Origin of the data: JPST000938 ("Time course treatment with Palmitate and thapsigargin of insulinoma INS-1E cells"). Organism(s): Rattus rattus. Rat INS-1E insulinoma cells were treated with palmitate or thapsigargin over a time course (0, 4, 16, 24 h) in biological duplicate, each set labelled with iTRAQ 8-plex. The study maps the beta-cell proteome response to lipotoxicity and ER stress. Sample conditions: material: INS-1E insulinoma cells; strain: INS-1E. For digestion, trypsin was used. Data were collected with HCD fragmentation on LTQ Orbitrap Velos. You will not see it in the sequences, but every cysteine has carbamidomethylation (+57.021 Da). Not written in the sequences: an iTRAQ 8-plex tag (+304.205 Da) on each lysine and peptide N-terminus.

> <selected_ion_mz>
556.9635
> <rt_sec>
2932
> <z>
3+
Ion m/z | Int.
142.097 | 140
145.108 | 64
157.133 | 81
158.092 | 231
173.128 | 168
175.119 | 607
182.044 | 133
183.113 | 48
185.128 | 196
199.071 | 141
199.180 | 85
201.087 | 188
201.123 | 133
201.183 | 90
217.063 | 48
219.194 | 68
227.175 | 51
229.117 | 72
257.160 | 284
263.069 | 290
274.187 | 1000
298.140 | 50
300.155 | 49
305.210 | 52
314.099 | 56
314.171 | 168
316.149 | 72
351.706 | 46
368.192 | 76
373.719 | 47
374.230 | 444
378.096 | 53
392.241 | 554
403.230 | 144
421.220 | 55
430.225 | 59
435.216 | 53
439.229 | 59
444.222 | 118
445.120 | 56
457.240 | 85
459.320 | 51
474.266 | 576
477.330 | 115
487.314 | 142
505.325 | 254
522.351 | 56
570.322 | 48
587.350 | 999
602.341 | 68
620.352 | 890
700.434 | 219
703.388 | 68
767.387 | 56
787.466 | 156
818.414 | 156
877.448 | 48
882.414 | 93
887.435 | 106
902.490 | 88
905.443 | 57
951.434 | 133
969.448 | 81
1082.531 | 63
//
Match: SLDM[Oxidation]DSIIAEVR
How sure: 0.99
Modifications: oxidation on M4
Error: -1.2 ppm
Share of listed intensity explained: 82%
Bonds covered: 11 of 11
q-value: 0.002
Neutral mass: 1667.869 Da
Residues whose order the peaks leave open: none
Assignments: {"internal IA-CO": 157.133, "y1-NH3": 158.092, "internal SI-CO": 173.128, "y1": 175.119, "internal SI-H2O": 183.113, "internal IA": 185.128, "internal II-CO": 199.180, "internal AE": 201.087, "internal SI": 201.123, "internal II": 227.175, "internal LD": 229.117, "y2-NH3": 257.160, "internal DM[Oxidation]": 263.069, "y2": 274.187, "internal DSI-H2O": 298.140, "internal AEV": 300.155, "cleaved tag": 305.210, "internal IAE": 314.171, "internal DSI": 316.149, "internal DM[Oxidation]D": 378.096, "b1": 392.241, "y3": 403.230, "y4-NH3": 457.240, "y4": 474.266, "a2": 477.330, "b2-H2O": 487.314, "b2": 505.325, "y5-NH3": 570.322, "y5": 587.350, "b3-H2O": 602.341, "b3": 620.352, "y6": 700.434, "b4-CH4SO": 703.388, "b4": 767.387, "y7": 787.466, "b5-CH4SO": 818.414, "b5": 882.414, "y8": 902.490, "b6-CH4SO": 905.443, "b6-H2O": 951.434, "b6": 969.448, "b7": 1082.531}